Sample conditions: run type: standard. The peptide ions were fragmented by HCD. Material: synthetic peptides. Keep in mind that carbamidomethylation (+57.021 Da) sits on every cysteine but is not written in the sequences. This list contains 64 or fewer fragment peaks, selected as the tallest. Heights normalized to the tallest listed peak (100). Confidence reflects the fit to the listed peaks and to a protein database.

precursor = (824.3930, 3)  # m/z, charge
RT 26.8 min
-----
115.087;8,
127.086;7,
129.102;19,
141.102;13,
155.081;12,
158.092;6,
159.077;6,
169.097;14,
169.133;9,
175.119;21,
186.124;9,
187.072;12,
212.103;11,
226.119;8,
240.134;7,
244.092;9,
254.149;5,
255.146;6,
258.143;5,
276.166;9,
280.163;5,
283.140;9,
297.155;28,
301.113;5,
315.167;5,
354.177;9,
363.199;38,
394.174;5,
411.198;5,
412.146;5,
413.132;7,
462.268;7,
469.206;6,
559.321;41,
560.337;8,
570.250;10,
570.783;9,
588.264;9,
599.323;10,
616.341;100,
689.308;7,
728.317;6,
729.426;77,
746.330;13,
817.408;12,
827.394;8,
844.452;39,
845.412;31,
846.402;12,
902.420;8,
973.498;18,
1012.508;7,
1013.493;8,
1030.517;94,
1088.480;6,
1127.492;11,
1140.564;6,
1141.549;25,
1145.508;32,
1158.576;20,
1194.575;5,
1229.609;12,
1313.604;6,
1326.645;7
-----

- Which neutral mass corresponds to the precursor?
  2470.157 Da, where the mass equals 3 times (m/z − 1.00728).

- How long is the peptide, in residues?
  It contains 26 residues.

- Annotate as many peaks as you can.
  175.119 y1 +R, 276.166 y2 +T, 363.199 y3 +S, 462.268 y4 +V, 559.321 y5 +P, 280.163 y5++, 616.341 y6 +G, 729.426 y7 +L, 844.452 y8 +D, 973.498 y9 +E, 1030.517 y10 +G, 1158.576 y11 +Q, 1229.609 y12 +A, 258.143 b2 +KE, 315.167 b3 +G, 588.264 b6 +GSE, 689.308 b7 +T, 746.330 b8 +G, 845.412 b9 +V, 902.420 b10 +G, 1088.480 b12 +EG, 1145.508 b13 +G, 1313.604 b15 +PA, 158.092 y1-NH3, 599.323 y6-NH3, 1012.508 y10-H2O, 1013.493 y10-NH3, 1140.564 y11-H2O, 1141.549 y11-NH3, 570.783 y11-H2O++, 240.134 b2-H2O, 297.155 b3-H2O, 354.177 b4-H2O, 570.250 b6-H2O, 728.317 b8-H2O, 827.394 b9-H2O, 1127.492 b13-H2O, 817.408 a9, 127.086 GP-CO internal, 141.102 PA-CO internal, 155.081 GP internal, 159.077 TG internal, 169.097 PA internal, 187.072 EG internal, 212.103 GGP internal, 226.119 GPA internal, 244.092 EGG internal, 254.149 GPV internal, 283.140 GGPA internal, 301.113 GEGG internal

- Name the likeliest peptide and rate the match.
  1) KEGGSETGVGEGGPAQGEDLGPVSTR 99%

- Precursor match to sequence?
  Calculation gives m/z 824.3930, hence an error of 0.0 ppm.

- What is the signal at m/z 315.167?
  m/z 315.167 is assigned as b3, that is, the first 3 residues (KEG), charge 1+.

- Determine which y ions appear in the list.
  y1, y2, y3, y4, y5, y6, y7, y8, y9, y10, y11 and y12.